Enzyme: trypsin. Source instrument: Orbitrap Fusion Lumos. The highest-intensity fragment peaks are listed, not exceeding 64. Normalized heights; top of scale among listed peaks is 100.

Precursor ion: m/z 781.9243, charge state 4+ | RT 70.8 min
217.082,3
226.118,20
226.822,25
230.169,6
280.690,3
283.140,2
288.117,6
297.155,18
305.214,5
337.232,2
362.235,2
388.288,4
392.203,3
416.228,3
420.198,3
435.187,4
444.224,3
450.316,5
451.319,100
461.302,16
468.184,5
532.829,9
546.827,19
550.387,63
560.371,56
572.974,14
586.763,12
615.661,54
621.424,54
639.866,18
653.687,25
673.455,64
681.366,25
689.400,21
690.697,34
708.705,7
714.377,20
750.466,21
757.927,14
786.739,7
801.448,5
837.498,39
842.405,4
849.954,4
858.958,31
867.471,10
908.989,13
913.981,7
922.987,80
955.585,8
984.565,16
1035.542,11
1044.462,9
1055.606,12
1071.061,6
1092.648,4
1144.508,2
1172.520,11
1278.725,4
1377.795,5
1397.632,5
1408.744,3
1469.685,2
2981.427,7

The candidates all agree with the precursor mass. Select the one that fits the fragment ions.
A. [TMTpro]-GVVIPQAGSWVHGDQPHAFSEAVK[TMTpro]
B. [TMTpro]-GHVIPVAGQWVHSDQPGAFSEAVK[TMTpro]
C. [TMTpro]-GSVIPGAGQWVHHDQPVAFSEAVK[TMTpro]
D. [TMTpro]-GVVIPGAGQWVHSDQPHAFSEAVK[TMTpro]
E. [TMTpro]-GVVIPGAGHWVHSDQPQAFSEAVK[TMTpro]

It is E, [TMTpro]-GVVIPGAGHWVHSDQPQAFSEAVK[TMTpro]. A count of matched b and y ions gives 15 for A, 12 for B, 12 for C, 16 for D and 28 for E.

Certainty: 99%
Matched peaks:
  451.319 y1
  922.987 b15++
  673.455 b4
  550.387 y2
  560.371 b3
  615.661 b15+++
  621.424 y3
  837.498 y5
  690.697 b17+++
  858.958 b14++
  689.400 b11++
  750.466 y4
  714.377 b18+++
  226.118 internal QP
  546.827 b9++
  297.155 internal PQA
  639.866 b10++
  461.302 b2
  984.565 y6
  757.927 b12++
  572.974 b14+++
  1055.606 y7
  1035.542 b17++
  955.585 b8
  913.981 b15-H2O++
  288.117 internal SEA
  1071.061 b18++
  305.214 cleaved tag
  468.184 internal HSDQ
  801.448 b13++
  1377.795 b11
  1092.648 b9
  849.954 b14-H2O++
  435.187 internal AFSE
  1278.725 b10
  217.082 internal SE
  444.224 internal PQAF
  420.198 internal PGAGH
  283.140 internal PGAG
  362.235 b1